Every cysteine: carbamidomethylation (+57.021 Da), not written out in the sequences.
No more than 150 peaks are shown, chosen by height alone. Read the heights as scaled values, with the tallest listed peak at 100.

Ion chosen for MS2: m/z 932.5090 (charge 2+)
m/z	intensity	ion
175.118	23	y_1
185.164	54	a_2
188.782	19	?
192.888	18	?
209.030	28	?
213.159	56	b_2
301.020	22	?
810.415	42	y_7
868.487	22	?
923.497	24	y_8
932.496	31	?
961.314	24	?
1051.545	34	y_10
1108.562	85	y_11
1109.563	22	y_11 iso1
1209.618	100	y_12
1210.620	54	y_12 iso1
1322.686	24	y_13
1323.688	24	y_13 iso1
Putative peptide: VILDTLTGGALGSTYQVR, 90%
Elemental formula: C82H138N22O27; Explained intensity: 77%; Backbone bonds with an ion: 8 of 17; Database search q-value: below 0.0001; Protein's organism: Nitrospira moscoviensis; Measured neutral mass: 1863.003 Da

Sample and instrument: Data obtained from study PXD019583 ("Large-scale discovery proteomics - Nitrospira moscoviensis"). Species of origin: Nitrospira moscoviensis. The protease here was trypsin. The instrument was Q Exactive.